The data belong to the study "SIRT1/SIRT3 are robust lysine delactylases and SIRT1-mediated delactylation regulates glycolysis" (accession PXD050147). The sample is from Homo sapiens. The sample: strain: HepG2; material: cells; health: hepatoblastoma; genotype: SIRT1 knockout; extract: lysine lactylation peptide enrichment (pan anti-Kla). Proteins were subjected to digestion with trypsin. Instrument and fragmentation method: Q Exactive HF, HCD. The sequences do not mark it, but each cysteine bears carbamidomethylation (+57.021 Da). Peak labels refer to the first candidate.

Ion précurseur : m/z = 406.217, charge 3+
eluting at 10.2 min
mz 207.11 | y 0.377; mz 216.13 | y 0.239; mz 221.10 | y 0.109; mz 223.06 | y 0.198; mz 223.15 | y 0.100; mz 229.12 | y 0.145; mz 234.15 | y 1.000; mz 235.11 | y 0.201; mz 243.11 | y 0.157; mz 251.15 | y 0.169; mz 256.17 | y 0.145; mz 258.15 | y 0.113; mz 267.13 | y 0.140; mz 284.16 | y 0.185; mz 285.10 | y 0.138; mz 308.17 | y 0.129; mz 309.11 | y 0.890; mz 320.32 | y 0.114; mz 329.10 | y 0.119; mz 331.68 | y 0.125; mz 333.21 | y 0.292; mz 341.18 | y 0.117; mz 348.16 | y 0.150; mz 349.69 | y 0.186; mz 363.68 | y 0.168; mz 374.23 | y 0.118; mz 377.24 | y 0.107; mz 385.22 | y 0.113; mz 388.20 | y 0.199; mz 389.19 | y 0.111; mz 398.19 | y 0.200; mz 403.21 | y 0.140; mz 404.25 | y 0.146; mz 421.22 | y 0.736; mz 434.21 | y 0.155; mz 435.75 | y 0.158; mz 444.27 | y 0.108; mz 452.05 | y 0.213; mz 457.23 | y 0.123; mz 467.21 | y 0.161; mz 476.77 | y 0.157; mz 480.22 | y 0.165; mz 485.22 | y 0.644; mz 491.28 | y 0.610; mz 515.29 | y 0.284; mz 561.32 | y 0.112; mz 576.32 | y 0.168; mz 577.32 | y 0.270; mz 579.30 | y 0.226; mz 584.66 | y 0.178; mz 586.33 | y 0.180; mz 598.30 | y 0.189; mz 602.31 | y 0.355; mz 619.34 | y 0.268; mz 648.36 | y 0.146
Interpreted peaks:
mz,ion
234.15,y2
421.22,b3-CH4SO
485.22,b3
491.28,y5
602.31,y6-NH3
333.21,y3
619.34,y6
216.13,y2-H2O
398.19,b6-H2O++
598.30,b4
284.16,b2-CH4SO
363.68,b5++
467.21,b3-H2O
243.11,b3++
434.21,b7-NH3++
348.16,b2
404.25,y4
457.23,a3
258.15,int SAV
Suggested sequence: K[Lactyl]M[Oxidation]HIQSAVSK (90%)
Calculated mass: 1215.6282 Da | Matched intensity: 47% | Cleavages seen: 7 of 9 | Protein match: Biorientation of chromosomes in cell division protein 1-like 1 (BOD1L1, Q8NFC6) | Position in protein: 1206-1215 | Protein's organism: Homo sapiens | Order not shown by the fragments: K1-M2, S9-K10